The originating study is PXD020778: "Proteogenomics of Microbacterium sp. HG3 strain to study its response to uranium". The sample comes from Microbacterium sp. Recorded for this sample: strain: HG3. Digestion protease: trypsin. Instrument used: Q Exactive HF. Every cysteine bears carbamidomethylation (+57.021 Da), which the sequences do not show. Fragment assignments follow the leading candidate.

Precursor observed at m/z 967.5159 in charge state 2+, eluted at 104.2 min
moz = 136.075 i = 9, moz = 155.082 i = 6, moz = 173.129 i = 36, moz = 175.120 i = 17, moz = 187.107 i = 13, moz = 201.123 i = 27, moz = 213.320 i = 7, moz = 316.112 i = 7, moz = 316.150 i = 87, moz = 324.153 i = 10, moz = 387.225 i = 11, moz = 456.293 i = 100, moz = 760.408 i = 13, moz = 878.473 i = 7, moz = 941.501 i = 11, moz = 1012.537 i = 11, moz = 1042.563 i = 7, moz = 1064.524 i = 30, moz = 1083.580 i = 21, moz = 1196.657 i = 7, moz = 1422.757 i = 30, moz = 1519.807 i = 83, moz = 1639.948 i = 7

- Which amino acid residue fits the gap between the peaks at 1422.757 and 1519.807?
  That is a gap of 97.050, so it matches proline (P) (residue mass 97.053).

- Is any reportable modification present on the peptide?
  No modification to report.

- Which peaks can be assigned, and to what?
  173.129: a2 | 175.120: y1 | 201.123: b2 | 316.150: b3 | 324.153: PPE internal | 456.293: y4 | 760.408: y15++ | 941.501: y9 | 1012.537: y10 | 1083.580: y11 | 1196.657: y12 | 1422.757: y14 | 1519.807: y15

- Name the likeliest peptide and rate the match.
  TVDVPPELAAALDADPALR [99%]

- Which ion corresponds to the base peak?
  Ion: y4. m/z: 456.293. Corresponds to the last 4 residues (PALR), charge 1+.

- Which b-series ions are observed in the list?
  b2 and b3.

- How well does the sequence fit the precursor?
  The error is +0.8 ppm, given a calculated m/z of 967.5151.